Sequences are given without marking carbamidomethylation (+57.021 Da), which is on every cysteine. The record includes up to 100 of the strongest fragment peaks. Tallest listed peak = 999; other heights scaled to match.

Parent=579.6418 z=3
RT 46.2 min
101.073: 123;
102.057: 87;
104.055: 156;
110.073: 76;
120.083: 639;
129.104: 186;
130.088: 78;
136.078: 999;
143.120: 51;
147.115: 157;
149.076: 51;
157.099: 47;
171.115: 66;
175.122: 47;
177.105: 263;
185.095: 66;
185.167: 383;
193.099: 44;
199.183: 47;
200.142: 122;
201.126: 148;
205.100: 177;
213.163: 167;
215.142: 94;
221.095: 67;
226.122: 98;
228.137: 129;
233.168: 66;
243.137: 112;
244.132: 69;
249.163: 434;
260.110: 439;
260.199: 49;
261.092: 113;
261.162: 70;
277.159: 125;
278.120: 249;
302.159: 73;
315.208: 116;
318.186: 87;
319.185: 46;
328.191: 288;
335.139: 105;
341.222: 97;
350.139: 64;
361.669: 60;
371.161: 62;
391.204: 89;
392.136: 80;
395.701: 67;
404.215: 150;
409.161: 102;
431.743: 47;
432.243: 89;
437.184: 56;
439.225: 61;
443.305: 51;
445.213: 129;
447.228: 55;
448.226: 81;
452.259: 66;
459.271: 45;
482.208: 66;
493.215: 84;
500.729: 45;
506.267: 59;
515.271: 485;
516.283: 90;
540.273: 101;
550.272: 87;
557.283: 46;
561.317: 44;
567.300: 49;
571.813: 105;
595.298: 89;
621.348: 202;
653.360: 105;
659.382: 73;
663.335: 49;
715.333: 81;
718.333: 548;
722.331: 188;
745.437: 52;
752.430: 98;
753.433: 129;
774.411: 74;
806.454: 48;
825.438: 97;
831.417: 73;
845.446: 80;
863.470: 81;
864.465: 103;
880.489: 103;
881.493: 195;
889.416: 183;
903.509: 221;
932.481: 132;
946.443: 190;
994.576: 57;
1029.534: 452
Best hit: FGYNLLPSADSEKPAK
Estimated confidence: 99%
Modified residues: none | Elemental formula: C79H121N19O25 | Theoretical neutral mass: 1735.8781 Da | Mass error: +14.6 ppm | Share of listed intensity explained: 38% | Species: Carnobacterium divergens | Observed mass: 1735.904 Da
Fragment annotation:
147.115 y(1) +K
315.208 y(3) +PA
443.305 y(4) +K
659.382 y(6) +SE
774.411 y(7) +D
845.446 y(8) +A
932.481 y(9) +S
1029.534 y(10) +P
515.271 y(10)^2
571.813 y(11)^2 +L
205.100 b(2) +FG
482.208 b(4) +YN
595.298 b(5) +L
129.104 y(1)-18
130.088 y(1)-17
200.142 y(2)-18
201.126 y(2)-17
506.267 y(10)-18^2
177.105 a(2)
567.300 a(5)
335.139 GYN internal
341.222 NLL internal
371.161 PSAD internal
391.204 YNL internal
448.226 GYNL internal
102.057 immonium E
120.083 immonium F
136.078 immonium Y
Probable co-eluting peptide: YLQVLTYEK [z=2] - b(2) 277.159, y(3) 439.225, y(4) 540.273, y(5) 653.360, y(6) 752.430, y(7) 880.489, b(7) 881.493

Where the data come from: Recorded for this sample: material: bacterial cells; medium: meat simulation medium; time: exponential growth phase. Peptides were produced with trypsin as the protease. Measured on Q Exactive HF-X (HCD).